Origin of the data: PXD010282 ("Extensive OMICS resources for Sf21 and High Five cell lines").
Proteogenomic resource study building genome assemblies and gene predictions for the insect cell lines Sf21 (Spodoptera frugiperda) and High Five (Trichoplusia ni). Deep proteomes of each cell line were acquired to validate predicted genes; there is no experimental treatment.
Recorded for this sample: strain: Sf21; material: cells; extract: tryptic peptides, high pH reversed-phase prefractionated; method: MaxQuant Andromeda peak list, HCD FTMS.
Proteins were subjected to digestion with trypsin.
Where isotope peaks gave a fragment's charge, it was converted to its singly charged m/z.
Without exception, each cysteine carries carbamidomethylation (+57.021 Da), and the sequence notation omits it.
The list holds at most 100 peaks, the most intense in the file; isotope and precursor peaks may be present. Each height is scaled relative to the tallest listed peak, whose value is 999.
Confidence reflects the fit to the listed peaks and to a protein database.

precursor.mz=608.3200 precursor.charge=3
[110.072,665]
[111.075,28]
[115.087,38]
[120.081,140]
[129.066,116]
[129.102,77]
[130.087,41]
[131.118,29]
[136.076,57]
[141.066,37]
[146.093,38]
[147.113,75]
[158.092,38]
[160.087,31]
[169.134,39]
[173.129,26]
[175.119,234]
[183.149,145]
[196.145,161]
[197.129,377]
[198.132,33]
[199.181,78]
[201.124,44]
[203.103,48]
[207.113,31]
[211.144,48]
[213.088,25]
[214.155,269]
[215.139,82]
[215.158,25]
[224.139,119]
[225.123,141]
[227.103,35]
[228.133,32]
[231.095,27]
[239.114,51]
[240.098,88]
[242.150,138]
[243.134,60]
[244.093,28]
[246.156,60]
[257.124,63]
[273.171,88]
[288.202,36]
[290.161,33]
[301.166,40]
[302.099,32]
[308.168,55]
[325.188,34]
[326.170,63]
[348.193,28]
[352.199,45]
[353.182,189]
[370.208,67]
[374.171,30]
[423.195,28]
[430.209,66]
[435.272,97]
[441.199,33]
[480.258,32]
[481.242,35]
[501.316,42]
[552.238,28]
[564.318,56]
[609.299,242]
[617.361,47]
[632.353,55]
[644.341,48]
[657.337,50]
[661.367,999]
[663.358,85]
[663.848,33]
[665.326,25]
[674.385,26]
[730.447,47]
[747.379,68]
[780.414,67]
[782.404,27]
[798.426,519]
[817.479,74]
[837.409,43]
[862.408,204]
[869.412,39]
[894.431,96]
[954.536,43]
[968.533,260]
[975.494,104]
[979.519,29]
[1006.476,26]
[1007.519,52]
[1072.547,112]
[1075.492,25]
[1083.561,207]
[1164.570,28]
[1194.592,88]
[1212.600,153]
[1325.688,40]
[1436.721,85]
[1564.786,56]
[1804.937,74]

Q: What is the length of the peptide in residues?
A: It has 15 residues.

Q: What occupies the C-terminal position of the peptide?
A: Arginine, symbol R.

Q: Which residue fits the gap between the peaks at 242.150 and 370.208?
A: With a residue mass of 128.059, glutamine (Q) matches the gap of 128.058.

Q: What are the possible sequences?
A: QLQQLEDGIHPEFLR (firm, 99%)

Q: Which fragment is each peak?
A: y5 661.367 | H immonium 110.072 | y6 798.426 | a2 214.155 | y8 968.533 | y1 175.119 | y9 1083.561 | b3-17 353.182 | y10 1212.600 | b2-17 225.123 | F immonium 120.081 | b2 242.150 | b2-18 224.139 | y3 435.272 | b8-18 894.431 | y10-18 1194.592 | y12-17 1436.721 | int. LE-28 215.139 | y6-18 780.414 | b3 370.208 | int. QQ 257.124 | int. LE 243.134 | y4 564.318 | y13-17 1564.786 | b9-18 1007.519 | y5-17 644.341 | b3-18 352.199 | b7-18 837.409 | y11 1325.688 | y1-17 158.092 | y2 288.202 | b4-17 481.242 | int. PE 227.103 | int. EDG 302.099 | b4-18 480.258 | int. PEF 374.171 | H immonium M+1 111.075 | y13-18^2 782.404 | a2 M+1 215.158

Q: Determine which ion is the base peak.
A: That peak, m/z 661.367, is y5: the last 5 residues (PEFLR), charge 1+.

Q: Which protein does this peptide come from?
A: SFRICE_017572 (LOC118266847, A0A2H1X2B3, Spodoptera frugiperda), residues 88 to 102 (other genes whose proteins hold it: 1).